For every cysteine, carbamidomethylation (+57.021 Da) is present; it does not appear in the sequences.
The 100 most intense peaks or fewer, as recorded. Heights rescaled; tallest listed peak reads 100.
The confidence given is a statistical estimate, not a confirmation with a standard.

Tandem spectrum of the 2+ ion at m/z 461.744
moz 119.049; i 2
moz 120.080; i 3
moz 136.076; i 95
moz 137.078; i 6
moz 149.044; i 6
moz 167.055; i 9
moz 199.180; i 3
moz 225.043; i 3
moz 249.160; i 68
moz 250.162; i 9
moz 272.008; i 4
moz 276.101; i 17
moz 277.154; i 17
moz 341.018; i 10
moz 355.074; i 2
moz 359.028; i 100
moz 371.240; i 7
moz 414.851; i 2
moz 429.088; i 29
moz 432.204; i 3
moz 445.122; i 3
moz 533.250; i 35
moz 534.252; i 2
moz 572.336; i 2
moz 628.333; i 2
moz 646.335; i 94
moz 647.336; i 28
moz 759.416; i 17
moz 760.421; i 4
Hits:
- YLLTRPC: 0.50
- YILTRPC: 0.50
These differ only by I and L, which have the same mass.
Measured neutral mass: 921.473 Da
Interpreted peaks, assuming the first: 136.08 (imm(Y)), 137.08 (imm(Y) 13C), 249.16 (a2), 250.16 (a2 13C), 276.10 (y2), 277.15 (b2), 371.24 (int LTR), 432.20 (y3), 533.25 (y4), 534.25 (y4 13C), 646.34 (y5), 647.34 (y5 13C), 759.42 (y6), 760.42 (y6 13C)

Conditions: Recorded for this sample: organism: Medusavirus; material: purified virus particles; extract: whole virion proteins, tryptic digest; genome: AP018495. The protease here was trypsin. Instrument: Q Exactive Plus.